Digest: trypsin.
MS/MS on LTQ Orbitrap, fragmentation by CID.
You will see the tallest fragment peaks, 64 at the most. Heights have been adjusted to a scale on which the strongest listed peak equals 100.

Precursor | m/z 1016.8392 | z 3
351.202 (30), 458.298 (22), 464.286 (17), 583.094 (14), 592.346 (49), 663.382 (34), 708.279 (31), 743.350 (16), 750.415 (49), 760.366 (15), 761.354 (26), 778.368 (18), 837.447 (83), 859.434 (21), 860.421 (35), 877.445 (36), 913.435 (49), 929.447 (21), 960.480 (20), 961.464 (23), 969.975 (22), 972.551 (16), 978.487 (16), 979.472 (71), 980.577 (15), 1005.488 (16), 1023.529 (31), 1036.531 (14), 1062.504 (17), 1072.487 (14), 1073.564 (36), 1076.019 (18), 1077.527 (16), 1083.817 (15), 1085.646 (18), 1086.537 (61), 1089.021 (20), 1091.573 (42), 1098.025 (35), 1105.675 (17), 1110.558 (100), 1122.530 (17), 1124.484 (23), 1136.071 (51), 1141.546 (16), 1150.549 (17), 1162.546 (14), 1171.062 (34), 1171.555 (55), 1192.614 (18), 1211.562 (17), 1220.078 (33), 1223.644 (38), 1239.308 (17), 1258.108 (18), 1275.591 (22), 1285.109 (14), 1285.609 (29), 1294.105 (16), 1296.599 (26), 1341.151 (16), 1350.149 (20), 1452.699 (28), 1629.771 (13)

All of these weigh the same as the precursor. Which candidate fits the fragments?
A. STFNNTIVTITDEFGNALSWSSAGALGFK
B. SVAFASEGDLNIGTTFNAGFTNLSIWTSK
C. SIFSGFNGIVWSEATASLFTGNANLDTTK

STFNNTIVTITDEFGNALSWSSAGALGFK (A).

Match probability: 99%
Marked peaks:
y3	351.202
y4	464.286
y6	592.346
y7	663.382
y8	750.415
y9	837.447
y10	1023.529
y11	1110.558
y12	1223.644
y19++	979.472
y21++	1086.537
y22++	1136.071
b7	778.368
b8	877.445
b9	978.487
b10	1091.573
b11	1192.614
y21-H2O++	1077.527
b7-H2O	760.366
b7-NH3	761.354
b8-H2O	859.434
b8-NH3	860.421
b9-H2O	960.480
b9-NH3	961.464
b10-H2O	1073.564